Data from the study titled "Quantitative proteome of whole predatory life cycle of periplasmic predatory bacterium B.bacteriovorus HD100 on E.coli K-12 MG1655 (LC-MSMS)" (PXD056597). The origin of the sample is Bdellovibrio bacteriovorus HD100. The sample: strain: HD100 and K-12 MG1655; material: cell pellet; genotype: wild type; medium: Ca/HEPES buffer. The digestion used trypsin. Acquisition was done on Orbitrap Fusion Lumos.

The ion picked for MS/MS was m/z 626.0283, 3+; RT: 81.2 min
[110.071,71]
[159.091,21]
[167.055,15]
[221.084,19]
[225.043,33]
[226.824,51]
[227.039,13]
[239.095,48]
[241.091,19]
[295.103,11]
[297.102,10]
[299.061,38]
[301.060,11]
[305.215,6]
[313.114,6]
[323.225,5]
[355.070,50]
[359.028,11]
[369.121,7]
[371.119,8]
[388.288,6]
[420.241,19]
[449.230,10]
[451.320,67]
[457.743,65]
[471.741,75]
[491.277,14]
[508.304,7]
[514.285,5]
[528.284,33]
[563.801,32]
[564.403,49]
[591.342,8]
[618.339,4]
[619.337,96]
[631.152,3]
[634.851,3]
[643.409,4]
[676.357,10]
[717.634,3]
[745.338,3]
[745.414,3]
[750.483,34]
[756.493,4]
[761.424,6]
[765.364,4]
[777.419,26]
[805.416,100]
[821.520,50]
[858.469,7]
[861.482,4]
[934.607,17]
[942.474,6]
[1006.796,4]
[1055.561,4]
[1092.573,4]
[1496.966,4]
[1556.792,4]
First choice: [+304.2071]-DAQWHLAWLK[+304.2071]
Match probability: 99%
Modified residues: a TMTpro tag on the N-terminus and a TMTpro tag on K10; Molecular formula: C77[13C]14H136N18[15N]4O20; Calculated monoisotopic mass: 1875.0652 Da; Cleavages seen: 9 of 9; From protein: Soluble lytic murein transglycosylase (Bd2711, Q6MJQ8); Protein's organism: Bdellovibrio bacteriovorus; Precursor neutral mass: 1875.063 Da
Ions assigned: 451.320 [y1], 564.403 [y2], 750.483 [y3], 821.520 [y4], 934.607 [y5], 420.241 [b1], 491.277 [b2], 619.337 [b3], 805.416 [b4], 942.474 [b5], 471.741 [b5 2+], 1055.561 [b6], 528.284 [b6 2+], 563.801 [b7 2+], 591.342 [a3], 777.419 [a4], 110.071 [imm H], 159.091 [imm W], 305.215 [tag ion]